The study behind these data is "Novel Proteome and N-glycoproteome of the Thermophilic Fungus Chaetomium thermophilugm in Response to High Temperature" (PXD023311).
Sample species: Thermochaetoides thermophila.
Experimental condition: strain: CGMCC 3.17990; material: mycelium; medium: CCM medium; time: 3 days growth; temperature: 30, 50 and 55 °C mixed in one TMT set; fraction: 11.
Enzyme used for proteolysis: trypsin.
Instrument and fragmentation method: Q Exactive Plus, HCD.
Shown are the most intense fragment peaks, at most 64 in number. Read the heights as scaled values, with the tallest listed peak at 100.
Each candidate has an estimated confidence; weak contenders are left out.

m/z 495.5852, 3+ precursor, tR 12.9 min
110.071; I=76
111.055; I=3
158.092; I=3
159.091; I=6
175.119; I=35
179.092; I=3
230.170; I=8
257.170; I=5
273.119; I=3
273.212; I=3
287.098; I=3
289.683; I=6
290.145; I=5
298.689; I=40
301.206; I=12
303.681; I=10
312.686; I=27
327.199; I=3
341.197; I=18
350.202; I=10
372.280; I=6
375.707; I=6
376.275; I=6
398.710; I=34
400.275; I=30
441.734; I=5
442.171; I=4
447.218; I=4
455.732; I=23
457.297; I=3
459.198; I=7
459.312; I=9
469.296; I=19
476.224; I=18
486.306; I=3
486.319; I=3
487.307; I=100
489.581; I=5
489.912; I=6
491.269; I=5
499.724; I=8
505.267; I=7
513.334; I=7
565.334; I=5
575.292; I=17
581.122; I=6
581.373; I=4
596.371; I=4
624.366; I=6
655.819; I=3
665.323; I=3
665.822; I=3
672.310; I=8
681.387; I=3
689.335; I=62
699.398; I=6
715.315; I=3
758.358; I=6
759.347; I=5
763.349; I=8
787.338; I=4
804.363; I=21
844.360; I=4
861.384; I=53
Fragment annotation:
110.071 → imm. H
158.092 → y1-NH3
159.091 → imm. W
175.119 → y1
230.170 → whole tag
273.119 → y2-NH3
273.212 → a1
287.098 → GN(+0.98)N internal
290.145 → y2
301.206 → b1
303.681 → b4-H2O²⁺
312.686 → b4²⁺
341.197 → b5²⁺
372.280 → a2
398.710 → b6²⁺
400.275 → b2
447.218 → b7-NH3²⁺
455.732 → b7²⁺
459.198 → y3-NH3
459.312 → a3
469.296 → b3-H2O
476.224 → y3
487.307 → b3
489.581 → precursor-H2O³⁺
489.912 → precursor-NH3³⁺
499.724 → y8²⁺
505.267 → b8²⁺
575.292 → y4
596.371 → a4
624.366 → b4
655.819 → b10²⁺
672.310 → y5-NH3
681.387 → b5
689.335 → y5
787.338 → y6-NH3
804.363 → y6
844.360 → y7-NH3
861.384 → y7
Top candidate: (+229.16)-AVSHGN(+0.98)NVWDR, probability 0.99
PTMs: a TMT 6/10/11-plex tag on the N-terminus and deamidation on N6 | Monoisotopic mass: 1483.7371 Da | Precursor error: -2.2 ppm | Bond coverage: 10 of 10 | From protein: Lactoylglutathione lyase (CTHT_0043200, G0SAR3) | Residues the ladder does not order: none